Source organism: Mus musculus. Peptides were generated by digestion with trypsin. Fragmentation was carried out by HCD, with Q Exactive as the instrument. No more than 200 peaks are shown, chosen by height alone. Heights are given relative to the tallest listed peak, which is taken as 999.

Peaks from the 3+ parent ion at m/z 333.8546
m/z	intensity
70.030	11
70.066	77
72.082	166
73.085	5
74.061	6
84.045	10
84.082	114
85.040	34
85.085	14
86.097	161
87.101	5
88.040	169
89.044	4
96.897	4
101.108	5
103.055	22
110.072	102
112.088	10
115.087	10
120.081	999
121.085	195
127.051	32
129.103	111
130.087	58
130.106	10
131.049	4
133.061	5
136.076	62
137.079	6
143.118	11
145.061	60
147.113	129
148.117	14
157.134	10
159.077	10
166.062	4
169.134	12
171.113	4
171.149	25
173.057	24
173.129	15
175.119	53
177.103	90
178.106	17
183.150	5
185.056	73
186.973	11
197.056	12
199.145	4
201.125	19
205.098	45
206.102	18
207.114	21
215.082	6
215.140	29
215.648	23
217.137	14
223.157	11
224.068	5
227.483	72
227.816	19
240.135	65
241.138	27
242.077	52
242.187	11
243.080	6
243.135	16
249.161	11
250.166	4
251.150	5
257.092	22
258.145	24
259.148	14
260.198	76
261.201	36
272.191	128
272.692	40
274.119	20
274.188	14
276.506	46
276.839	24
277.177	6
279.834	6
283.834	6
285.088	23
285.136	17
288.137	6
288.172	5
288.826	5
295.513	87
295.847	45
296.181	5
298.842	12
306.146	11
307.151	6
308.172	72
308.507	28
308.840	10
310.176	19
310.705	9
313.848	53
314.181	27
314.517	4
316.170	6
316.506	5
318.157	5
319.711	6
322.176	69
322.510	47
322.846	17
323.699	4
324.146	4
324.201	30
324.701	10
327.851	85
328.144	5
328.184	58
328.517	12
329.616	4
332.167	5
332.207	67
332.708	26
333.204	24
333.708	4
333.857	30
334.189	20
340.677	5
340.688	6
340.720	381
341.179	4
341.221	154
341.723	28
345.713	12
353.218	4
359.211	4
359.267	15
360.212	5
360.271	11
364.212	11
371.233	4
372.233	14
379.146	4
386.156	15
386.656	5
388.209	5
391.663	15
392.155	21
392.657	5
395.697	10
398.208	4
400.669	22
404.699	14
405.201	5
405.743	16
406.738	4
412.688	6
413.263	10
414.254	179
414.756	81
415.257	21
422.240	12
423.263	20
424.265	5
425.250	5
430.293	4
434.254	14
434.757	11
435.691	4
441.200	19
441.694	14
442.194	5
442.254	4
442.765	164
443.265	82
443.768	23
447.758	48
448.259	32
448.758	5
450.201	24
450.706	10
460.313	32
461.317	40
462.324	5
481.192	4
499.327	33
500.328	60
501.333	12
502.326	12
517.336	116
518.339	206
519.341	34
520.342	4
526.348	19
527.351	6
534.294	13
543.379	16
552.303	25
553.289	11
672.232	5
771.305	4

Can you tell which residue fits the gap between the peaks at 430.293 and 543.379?
gap=113.086; residue=leucine or isoleucine (L/I); residue mass=113.084

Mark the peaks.
72.082: imm(V)
73.085: imm(V) M+1
86.097: imm(L/I)
87.101: imm(L/I) M+1
88.040: a1
89.044: a1 M+1
110.072: imm(H)
112.088: imm(R-17)
120.081: imm(F)
121.085: imm(F) M+1
145.061: a2
173.057: b2
175.119: y1
177.103: int(GF-28)
178.106: int(GF-28) M+1
205.098: int(GF)
215.648: y3^2
223.157: int(HI-28)
227.483: y5^3
227.816: y5^3 M+1
251.150: int(HI)
272.191: y4^2
272.692: y4^2 M+1
274.188: y2
276.506: y6^3
276.839: y6^3 M+1
285.136: int(FH)
295.513: y7^3
295.847: y7^3 M+1
296.181: y7^3 M+2
327.851: precursor-18^3
328.184: precursor-18^3 M+1
328.517: precursor-18^3 M+2
332.207: y5-17^2
332.708: y5-17^2 M+1
333.857: precursor^3
334.189: precursor^3 M+1
340.720: y5^2
341.221: y5^2 M+1
341.723: y5^2 M+2
405.743: y6-17^2
413.263: y3-17
414.254: y6^2
414.756: y6^2 M+1
415.257: y6^2 M+2
430.293: y3
434.254: y7-17^2
434.757: y7-17^2 M+1
442.765: y7^2
443.265: y7^2 M+1
443.768: y7^2 M+2
526.348: y4-17
527.351: y4-17 M+1
543.379: y4

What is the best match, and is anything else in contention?
DGFHIRVR
Reliability: 0.99